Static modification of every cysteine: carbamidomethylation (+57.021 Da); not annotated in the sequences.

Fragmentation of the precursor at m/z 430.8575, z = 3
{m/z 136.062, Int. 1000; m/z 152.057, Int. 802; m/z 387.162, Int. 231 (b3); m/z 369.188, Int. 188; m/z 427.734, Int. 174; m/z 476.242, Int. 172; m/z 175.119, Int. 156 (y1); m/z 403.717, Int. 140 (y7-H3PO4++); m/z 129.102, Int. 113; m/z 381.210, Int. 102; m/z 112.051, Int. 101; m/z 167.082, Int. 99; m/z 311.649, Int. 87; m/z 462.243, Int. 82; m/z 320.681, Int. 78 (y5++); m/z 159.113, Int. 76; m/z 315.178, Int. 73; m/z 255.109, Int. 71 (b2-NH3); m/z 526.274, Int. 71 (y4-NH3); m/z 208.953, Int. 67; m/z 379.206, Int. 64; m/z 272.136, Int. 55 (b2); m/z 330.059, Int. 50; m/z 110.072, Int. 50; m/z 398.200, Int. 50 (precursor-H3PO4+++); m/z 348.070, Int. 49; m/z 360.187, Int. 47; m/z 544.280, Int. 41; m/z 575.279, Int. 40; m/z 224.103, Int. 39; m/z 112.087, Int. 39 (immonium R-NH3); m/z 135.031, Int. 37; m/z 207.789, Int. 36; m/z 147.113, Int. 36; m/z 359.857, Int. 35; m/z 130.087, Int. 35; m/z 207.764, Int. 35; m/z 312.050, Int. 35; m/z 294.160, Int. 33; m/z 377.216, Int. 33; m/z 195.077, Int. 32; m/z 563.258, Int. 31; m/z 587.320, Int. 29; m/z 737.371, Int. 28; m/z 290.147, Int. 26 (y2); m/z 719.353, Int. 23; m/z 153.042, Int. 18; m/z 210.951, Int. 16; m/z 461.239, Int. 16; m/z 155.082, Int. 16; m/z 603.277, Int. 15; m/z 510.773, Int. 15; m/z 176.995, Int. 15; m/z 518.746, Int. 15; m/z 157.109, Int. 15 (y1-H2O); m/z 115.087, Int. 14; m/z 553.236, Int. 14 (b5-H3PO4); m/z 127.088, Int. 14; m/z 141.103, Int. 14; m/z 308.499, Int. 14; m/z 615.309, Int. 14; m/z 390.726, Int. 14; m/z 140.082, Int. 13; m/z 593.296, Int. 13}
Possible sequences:
* DRDPS[Phospho]PPRDR (secure)
Modifications: phosphorylation on S5 | Calculated monoisotopic mass: 1289.5514 Da | Intensity explained: 18% | Bond coverage: 5 of 9 | Source protein: RING-type E3 ubiquitin transferase (NCU05314, Q7S8M0) | Neutral mass: 1289.551 Da | Order not fixed by the main ion series: D1-R2, P4-S5, P6-R8

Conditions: The sample comes from Neurospora crassa. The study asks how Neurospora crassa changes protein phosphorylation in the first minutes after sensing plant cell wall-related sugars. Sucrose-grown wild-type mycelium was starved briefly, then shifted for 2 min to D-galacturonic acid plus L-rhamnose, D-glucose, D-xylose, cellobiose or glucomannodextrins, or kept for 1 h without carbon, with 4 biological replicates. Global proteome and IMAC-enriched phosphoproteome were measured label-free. Experimental condition: strain: FGSC 2489; genotype: wild type; medium: Vogel's salts, pre-grown on 2% sucrose; treatment: D-glucose; dose: 2 mM; time: 2 minute; extract: IMAC phosphopeptide enrichment. Proteins were proteolysed with trypsin. The measurements were made on Q Exactive.